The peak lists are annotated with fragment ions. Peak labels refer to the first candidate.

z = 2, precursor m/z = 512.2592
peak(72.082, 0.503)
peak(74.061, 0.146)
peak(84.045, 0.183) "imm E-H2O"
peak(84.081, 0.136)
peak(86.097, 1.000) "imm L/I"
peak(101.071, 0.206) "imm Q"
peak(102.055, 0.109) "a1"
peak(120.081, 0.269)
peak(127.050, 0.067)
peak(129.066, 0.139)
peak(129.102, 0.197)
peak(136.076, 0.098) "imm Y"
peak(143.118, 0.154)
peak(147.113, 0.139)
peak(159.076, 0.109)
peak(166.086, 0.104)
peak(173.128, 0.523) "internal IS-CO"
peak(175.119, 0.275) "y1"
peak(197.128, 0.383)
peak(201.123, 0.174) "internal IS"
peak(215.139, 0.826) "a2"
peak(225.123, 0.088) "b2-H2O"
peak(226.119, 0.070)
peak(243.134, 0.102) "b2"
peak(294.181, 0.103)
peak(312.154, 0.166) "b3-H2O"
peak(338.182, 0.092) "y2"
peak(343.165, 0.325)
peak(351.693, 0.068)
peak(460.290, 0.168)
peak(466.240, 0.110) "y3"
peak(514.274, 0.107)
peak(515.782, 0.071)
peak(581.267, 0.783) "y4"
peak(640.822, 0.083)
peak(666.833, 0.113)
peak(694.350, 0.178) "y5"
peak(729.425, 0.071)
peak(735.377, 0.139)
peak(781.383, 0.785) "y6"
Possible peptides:
* EISLS[Formyl]QYR [90%]
Mods: formylation on S5
Chemical formula: C44H70N12O16
Monoisotopic mass: 1022.5033 Da
Error: +0.6 ppm
Intensity explained: 61%
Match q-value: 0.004

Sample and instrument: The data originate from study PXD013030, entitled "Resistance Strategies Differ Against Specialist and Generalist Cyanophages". Experimental condition: organism: Synechococcus; treatment: uninfected. Enzyme used for proteolysis: trypsin. Fragmentation was carried out by HCD, with Q Exactive as the instrument.